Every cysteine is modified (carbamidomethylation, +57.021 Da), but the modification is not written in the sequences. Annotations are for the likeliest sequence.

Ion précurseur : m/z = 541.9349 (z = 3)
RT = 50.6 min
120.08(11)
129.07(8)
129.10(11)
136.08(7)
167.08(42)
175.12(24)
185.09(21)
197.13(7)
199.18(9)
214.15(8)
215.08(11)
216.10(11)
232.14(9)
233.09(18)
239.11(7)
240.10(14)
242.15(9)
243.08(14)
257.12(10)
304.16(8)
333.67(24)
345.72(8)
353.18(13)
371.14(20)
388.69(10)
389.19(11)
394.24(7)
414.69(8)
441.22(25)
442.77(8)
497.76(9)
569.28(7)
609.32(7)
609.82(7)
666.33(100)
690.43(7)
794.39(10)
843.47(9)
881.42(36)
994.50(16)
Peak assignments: 175.12 (y1) | 214.15 (int QL-CO) | 216.10 (int SQ) | 233.09 (a2) | 242.15 (int QL) | 243.08 (b2-H2O) | 257.12 (int QQ) | 304.16 (y2) | 333.67 (y5^2) | 371.14 (b3-H2O) | 388.69 (y6-H2O^2) | 389.19 (y6-NH3^2) | 441.22 (y3) | 497.76 (y8^2) | 569.28 (y4) | 609.32 (y10-H2O^2) | 609.82 (y10-NH3^2) | 666.33 (y5) | 794.39 (y6) | 881.42 (y7) | 994.50 (y8)
Candidate sequences: {"EMQQLLSQPQHER": "confident"}
Modified residues: none | Mass error: -0.4 ppm | Explained intensity: 64% | Backbone bonds with an ion: 8 of 12 | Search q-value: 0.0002 | Organism: Homo sapiens | Observed mass: 1622.783 Da

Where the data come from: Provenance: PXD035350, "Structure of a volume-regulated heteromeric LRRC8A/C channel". Species listed for the study: Homo sapiens and Mus musculus. Digestion enzyme: trypsin. Mass spectrometer: Orbitrap Exploris 480.